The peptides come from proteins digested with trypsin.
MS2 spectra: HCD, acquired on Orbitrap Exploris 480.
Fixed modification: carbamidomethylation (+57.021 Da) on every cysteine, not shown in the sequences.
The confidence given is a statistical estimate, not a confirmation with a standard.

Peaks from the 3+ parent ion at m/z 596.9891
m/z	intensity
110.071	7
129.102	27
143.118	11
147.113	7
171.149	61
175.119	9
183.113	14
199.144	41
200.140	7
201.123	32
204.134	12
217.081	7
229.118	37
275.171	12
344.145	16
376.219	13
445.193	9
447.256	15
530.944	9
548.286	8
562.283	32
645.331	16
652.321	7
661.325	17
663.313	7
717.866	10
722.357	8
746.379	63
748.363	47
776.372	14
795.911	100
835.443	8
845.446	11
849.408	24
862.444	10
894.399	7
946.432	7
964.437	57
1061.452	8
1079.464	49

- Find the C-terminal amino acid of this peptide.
  The residue is arginine (R).

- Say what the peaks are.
  175.119 (y1 +R); 548.286 (y4 +IME); 663.313 (y5 +D); 862.444 (y7 +AK); 661.325 (y11^2); 717.866 (y12^2 +I); 746.379 (y13^2 +G); 795.911 (y14^2 +V); 530.944 (y14^3); 845.446 (y15^2 +V); 199.144 (b2 +VV); 652.321 (y11-18^2); 171.149 (a2); 200.140 (int. KA); 217.081 (int. ES)

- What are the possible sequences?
  VVVGIESDKAKDIMER [near certain, 99%]
Looks chimeric with: LDDTWDATAGK (2+), giving 147.113 (y1); 204.134 (y2); 229.118 (b2); 275.171 (y3); 344.145 (b3); 376.219 (y4); 445.193 (b4); 447.256 (y5); 562.283 (y6); 748.363 (y7); 849.408 (y8); 964.437 (y9); 1079.464 (y10)